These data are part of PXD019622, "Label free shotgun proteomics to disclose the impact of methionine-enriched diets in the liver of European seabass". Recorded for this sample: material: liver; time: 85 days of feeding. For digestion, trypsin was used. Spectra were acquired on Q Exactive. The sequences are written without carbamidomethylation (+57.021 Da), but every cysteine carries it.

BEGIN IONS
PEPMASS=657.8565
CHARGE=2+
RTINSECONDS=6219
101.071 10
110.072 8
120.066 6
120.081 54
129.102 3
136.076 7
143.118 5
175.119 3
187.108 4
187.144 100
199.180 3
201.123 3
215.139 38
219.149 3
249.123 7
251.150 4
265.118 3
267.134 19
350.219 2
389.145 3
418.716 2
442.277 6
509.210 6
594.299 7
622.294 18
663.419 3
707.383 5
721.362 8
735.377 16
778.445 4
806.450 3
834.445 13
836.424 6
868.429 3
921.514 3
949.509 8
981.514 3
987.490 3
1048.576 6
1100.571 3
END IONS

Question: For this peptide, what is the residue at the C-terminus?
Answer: Threonine, symbol T.

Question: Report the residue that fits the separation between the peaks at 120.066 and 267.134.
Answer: Subtraction gives 147.068, which matches the residue mass of phenylalanine (F) (147.068).

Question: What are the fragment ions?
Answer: 101.071: Imm-Q; 110.072: Imm-H; 120.066: y1; 120.081: Imm-F; 187.144: a2; 215.139: b2; 249.123: y2-H2O; 251.150: int HL; 267.134: y2; 350.219: int HLV; 418.716: b7^2; 509.210: int DQQH; 836.424: b7; 921.514: a8; 949.509: b8; 987.490: y8; 1048.576: b9; 1100.571: y9

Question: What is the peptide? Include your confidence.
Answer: TLLDQQHLVFT
Probability correct: 0.99

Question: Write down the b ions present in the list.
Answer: b2, b7, b8 and b9.

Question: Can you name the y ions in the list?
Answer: y1, y2, y8 and y9.

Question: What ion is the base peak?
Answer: The peak at m/z 187.144 is the ion a2, which here means the first 2 residues (TL), charge 1+, minus CO.